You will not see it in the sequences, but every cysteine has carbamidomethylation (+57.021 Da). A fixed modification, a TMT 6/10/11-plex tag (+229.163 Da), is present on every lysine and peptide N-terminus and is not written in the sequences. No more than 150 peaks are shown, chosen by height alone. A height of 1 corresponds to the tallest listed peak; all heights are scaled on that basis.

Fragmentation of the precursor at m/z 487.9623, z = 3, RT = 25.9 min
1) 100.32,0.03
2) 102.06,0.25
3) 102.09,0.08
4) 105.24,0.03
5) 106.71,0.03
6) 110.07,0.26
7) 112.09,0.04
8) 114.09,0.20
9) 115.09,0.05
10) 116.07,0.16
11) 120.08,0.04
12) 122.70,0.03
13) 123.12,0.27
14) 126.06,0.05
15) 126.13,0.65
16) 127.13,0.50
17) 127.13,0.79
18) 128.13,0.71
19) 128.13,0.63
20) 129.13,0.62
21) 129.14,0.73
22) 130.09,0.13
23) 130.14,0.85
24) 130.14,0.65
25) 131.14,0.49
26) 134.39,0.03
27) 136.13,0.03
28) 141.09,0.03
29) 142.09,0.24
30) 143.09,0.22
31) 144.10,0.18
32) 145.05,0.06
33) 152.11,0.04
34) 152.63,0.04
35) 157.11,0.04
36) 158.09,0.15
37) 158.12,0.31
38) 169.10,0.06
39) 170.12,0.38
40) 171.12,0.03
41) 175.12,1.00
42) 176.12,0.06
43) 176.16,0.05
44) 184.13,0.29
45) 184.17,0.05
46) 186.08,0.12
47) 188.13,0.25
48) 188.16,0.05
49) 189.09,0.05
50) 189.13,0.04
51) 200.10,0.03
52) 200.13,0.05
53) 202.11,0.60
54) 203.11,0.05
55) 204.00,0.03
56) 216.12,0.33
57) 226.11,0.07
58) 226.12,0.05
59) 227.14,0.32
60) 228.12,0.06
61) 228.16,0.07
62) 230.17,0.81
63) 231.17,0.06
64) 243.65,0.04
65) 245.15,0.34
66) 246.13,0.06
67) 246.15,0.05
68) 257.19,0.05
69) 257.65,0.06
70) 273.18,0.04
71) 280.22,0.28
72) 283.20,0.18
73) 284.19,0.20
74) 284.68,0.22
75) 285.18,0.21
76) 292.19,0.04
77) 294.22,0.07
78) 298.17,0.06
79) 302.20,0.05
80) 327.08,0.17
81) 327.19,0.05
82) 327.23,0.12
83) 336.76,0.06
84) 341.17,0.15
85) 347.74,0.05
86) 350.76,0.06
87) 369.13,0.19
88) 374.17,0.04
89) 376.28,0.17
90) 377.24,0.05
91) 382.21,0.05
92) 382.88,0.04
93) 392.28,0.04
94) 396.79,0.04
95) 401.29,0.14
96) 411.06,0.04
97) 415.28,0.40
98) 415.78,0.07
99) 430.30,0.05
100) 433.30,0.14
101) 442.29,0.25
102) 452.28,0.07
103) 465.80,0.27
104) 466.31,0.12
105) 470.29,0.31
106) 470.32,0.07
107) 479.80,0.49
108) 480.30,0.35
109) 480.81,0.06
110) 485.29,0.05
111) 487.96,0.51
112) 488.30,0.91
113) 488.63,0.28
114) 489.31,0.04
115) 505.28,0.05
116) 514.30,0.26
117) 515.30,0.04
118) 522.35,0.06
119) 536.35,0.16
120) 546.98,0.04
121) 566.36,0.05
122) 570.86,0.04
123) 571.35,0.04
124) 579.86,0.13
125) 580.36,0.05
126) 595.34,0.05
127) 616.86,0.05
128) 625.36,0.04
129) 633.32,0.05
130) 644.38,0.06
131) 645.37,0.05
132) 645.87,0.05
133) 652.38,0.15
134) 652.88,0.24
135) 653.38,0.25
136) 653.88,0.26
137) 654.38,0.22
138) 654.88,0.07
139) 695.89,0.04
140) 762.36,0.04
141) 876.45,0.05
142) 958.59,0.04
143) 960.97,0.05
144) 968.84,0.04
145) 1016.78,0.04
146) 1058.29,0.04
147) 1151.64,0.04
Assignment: KIEESIER
Posterior probability: 95%
Next best: -
Modifications: only the fixed ones | Chemical formula: C58[13C]8H114N14[15N]2O20 | Mass error: +3.2 ppm | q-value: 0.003 | Protein: Cadherin-like and PC-esterase domain containing 1 (Cped1, B2RX70) | Taxon: Mus musculus | Measured neutral mass: 1460.865 Da
Explained peaks:
m/z 102.06: Imm-E
m/z 112.09: Imm-R-NH3
m/z 126.13: reporter
m/z 127.13: reporter
m/z 127.13: reporter
m/z 128.13: reporter
m/z 128.13: reporter
m/z 129.13: reporter
m/z 129.14: reporter
m/z 130.14: reporter
m/z 130.14: reporter
m/z 131.14: reporter
m/z 157.11: y1-H2O
m/z 158.09: y1-NH3
m/z 175.12: y1
m/z 176.12: y1 13C
m/z 230.17: intact tag
m/z 231.17: intact tag 13C
m/z 294.22: b1 2+
m/z 350.76: b2 2+
m/z 415.28: b3 2+
m/z 415.78: b3 2+ 13C
m/z 479.80: b4 2+
m/z 480.30: b4 2+ 13C
m/z 480.81: b4 2+ 13C2
m/z 487.96: prec 3+
m/z 488.30: prec 3+ 13C
m/z 488.63: prec 3+ 13C2
m/z 570.86: b6-H2O 2+
m/z 571.35: b6-NH3 2+
m/z 579.86: b6 2+
m/z 580.36: b6 2+ 13C
m/z 633.32: y5
m/z 644.38: b7 2+
m/z 762.36: y6

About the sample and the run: In terms of species, the sample is from Mus musculus. The sample: strain: C57BL/6 background; material: tibialis anterior muscle; health: mixed: healthy and Duchenne muscular dystrophy models; time: 80 weeks of age; multiplexed genotypes: wild type, mdx, mdx52 (3 mice each); fraction: IEF fraction 70. Digestion: trypsin. MS2 spectra: HCD, acquired on Q Exactive.